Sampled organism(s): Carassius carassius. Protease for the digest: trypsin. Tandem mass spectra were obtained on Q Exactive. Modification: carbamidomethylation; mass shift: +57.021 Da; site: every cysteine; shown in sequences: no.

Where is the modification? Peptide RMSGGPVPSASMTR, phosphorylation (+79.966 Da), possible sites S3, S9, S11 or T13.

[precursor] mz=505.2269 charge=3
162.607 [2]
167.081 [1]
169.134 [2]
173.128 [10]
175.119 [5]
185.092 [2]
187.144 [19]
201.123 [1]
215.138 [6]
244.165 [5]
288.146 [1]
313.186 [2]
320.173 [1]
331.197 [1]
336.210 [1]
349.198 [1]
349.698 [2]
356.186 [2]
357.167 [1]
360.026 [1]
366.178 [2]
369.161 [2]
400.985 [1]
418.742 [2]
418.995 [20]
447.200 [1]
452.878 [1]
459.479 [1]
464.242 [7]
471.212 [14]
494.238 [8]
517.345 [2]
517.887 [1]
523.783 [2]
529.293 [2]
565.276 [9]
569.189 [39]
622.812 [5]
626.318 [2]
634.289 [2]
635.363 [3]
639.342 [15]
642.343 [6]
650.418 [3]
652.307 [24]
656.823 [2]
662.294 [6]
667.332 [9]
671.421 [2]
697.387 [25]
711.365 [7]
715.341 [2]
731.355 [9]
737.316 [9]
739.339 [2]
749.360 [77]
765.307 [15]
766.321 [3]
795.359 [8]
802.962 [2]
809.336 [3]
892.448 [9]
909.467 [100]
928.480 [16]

b5 at 569.189, y6 at 652.307 and y7 at 749.360 will fit S3 but will not fit S9. On the basis of b5 at 569.189, y6 at 652.307 and y7 at 749.360, the site that fits is S3, not S11. What is seen for b5 at 569.189, y6 at 652.307 and y7 at 749.360 fits S3 and does not fit T13. The modification lies on S3, hence RMS[Phospho]GGPVPSASMTR.

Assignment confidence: 99%
Peak assignments: internal-PS-H2O at 167.081; y1 at 175.119; internal-PS at 185.092; b2 at 288.146; b3-H3PO4 at 357.167; y7-H2O++ at 366.178; y9-H2O++ at 464.242; b5-H3PO4 at 471.212; y4 at 494.238; y5 at 565.276; b5 at 569.189; y6 at 652.307; b7-H3PO4 at 667.332; y7-H2O at 731.355; a7 at 737.316; y7 at 749.360; b7 at 765.307